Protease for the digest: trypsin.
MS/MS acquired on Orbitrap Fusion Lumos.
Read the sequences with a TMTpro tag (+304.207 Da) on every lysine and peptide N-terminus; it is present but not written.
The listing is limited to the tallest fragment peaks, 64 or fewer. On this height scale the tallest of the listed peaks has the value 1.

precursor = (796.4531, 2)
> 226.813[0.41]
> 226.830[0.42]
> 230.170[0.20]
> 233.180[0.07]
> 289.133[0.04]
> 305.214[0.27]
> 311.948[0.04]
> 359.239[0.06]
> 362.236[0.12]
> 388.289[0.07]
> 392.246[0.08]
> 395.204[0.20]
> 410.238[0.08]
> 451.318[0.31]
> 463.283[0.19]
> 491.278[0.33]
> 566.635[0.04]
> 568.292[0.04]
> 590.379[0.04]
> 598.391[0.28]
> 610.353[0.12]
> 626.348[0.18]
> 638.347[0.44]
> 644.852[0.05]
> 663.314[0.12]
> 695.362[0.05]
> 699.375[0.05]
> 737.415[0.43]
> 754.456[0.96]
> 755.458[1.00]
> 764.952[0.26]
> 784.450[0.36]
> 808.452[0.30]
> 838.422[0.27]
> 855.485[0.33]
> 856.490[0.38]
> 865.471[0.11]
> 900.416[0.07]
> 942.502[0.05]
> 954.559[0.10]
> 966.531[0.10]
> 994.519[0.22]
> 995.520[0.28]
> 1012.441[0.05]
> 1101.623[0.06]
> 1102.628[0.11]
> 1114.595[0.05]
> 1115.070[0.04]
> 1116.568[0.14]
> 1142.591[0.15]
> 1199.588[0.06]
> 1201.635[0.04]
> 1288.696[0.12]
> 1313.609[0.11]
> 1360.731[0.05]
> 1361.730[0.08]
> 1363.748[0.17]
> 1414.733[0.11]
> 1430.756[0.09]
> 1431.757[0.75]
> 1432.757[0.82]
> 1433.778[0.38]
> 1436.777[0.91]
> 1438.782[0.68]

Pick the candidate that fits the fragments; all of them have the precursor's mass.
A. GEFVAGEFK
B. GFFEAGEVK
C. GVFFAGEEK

A
b and y ions matched to peaks: 13 for A, 2 for B and 2 for C.

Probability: 99%
Fragment annotation:
  305.214 intact tag
  362.236 b1
  451.318 y1
  463.283 a2
  491.278 b2
  598.391 y2
  610.353 a3
  638.347 b3
  737.415 b4
  784.450 y4
  808.452 b5
  855.485 y5
  865.471 b6
  954.559 y6
  994.519 b7
  1101.623 y7
Likely interfering peptide: SAYPDPQALIGR (2+), giving b3 626.348, y7 754.456, b5 838.422, y9 966.531